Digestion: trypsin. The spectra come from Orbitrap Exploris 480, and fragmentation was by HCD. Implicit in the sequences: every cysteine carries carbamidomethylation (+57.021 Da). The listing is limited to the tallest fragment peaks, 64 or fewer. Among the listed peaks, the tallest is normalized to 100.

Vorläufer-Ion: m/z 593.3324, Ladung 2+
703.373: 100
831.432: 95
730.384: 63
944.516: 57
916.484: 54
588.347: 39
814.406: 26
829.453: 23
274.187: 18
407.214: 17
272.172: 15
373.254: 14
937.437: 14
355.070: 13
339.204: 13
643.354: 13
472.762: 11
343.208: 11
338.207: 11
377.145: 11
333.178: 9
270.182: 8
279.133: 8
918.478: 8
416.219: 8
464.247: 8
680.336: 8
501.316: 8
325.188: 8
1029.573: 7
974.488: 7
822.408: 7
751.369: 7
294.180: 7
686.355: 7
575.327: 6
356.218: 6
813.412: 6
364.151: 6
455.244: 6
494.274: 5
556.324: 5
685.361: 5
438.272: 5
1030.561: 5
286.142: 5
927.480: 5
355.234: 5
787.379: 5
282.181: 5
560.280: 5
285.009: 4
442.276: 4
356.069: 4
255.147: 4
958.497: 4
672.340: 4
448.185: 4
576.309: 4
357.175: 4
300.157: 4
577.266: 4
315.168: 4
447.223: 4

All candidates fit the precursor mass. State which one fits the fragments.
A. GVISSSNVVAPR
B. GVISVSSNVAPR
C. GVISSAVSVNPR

Choose B, GVISVSSNVAPR. Matched b and y ions per candidate: 7 for A, 10 for B and 5 for C.

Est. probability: 0.99
Interpreted peaks: 730.384 is y7+, 916.484 is y9+, 829.453 is y8+, 272.172 is y2+, 339.204 is b4-H2O+, 643.354 is y6+, 343.208 is y3+, 270.182 is b3+, 1029.573 is y10+, 556.324 is y5+, 438.272 is b5-H2O+, 442.276 is y4+, 255.147 is y2-NH3+
Probably co-isolated: ELLQDSQVVR, 2+, precursor 593.83. Ions: 274.187 is y2+, 356.218 is b3+, 373.254 is y3+, 501.316 is y4+, 588.347 is y5+, 703.373 is y6+, 831.432 is y7+, 944.516 is y8+